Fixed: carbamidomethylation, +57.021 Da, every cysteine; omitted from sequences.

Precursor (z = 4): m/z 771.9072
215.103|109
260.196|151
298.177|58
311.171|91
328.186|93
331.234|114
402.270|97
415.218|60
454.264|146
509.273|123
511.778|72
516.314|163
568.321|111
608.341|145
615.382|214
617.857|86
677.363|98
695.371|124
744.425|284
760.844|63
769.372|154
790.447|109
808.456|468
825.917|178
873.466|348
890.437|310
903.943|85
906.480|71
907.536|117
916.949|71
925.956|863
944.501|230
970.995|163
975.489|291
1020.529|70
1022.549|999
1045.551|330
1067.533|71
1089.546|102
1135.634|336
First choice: VPTPNVSLVDLVAELNQEVTAEEVNAALK + a sodium ion in place of a proton (+21.982 Da) (site open) - 90%
Precursor neutral mass: 3083.600 Da
Annotated peaks: internal VD at 215.103; y2 at 260.196; b3 at 298.177; internal PNV at 311.171; internal LVD at 328.186; y3 at 331.234; y4 at 402.270; internal SLVD at 415.218; b5 at 509.273; y5 at 516.314; b6 at 608.341; y6 at 615.382; b7-H2O at 677.363; b7 at 695.371; y7 at 744.425; y14++ at 769.372; b8-H2O at 790.447; b8 at 808.456; y15++ at 825.917; y8 at 873.466; y16++ at 890.437; y17-H2O++ at 916.949; y17++ at 925.956; y9 at 944.501; y18++ at 975.489; b10 at 1022.549; y10 at 1045.551; y20++ at 1089.546; b11 at 1135.634

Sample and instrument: The study's record names Escherichia coli and Bacillus subtilis subsp. subtilis 6051-HGW. Recorded for this sample: strain: ATCC 6051; material: cells; medium: Bacillus minimal medium with glucose; treatment: glucose-2-13C labeling; dose: 0% 13C2 glucose (natural abundance). Protease: trypsin. Run on Q Exactive Plus, fragmented with HCD.